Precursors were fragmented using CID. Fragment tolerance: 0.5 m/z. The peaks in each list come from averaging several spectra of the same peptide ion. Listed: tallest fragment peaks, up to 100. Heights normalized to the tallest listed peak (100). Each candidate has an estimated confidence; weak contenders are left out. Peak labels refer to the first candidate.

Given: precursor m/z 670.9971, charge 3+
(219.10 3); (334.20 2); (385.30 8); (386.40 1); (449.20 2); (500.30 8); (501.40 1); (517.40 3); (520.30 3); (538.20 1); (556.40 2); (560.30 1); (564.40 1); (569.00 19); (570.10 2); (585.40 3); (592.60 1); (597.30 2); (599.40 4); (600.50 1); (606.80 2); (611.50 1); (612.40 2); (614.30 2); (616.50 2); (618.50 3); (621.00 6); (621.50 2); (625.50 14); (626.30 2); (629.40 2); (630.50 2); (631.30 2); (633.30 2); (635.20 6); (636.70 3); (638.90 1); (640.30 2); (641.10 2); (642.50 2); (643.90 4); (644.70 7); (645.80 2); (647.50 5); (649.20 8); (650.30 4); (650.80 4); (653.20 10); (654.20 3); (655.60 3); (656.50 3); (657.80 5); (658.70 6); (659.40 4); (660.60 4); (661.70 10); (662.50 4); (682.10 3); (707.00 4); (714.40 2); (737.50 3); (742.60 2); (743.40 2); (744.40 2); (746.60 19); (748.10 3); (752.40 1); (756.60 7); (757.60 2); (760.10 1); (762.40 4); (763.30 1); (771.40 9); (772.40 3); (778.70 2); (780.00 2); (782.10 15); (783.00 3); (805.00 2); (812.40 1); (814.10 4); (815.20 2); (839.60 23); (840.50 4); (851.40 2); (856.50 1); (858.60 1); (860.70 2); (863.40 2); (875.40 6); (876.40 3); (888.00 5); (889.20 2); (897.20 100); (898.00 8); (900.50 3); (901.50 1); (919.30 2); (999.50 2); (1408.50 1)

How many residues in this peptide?
18 amino acid residues.

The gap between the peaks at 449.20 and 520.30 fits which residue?
The gap comes to 71.10. The residue that fits is alanine (A), residue mass 71.04.

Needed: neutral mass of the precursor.
From (m/z − 1.00728) × 3 we get 2009.969 Da.

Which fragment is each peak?
385.30 y(3); 599.40 y(5); 714.40 y(6); 771.40 y(7); 900.50 y(8); 999.50 y(9); 569.00 y(10)++; 625.50 y(11)++; 682.10 y(12)++; 746.60 y(13)++; 782.10 y(14)++; 839.60 y(15)++; 897.20 y(16)++; 219.10 b(2); 334.20 b(3); 449.20 b(4); 520.30 b(5); 762.40 b(7); 875.40 b(8); 621.00 b(11)++; 707.00 b(13)++; 756.60 b(14)++; 814.10 b(15)++; 386.40 y(3) iso1; 600.50 y(5) iso1; 763.30 b(7) iso1; 772.40 y(7) iso1; 876.40 b(8) iso1; 901.50 y(8) iso1

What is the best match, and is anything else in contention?
- AFDDAEIIHVEGDVDPIR, confident

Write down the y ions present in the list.
y3, y5, y6, y7, y8, y9, y10, y11, y12, y13, y14, y15 and y16.

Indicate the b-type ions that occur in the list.
b2, b3, b4, b5, b7, b8, b11, b13, b14 and b15.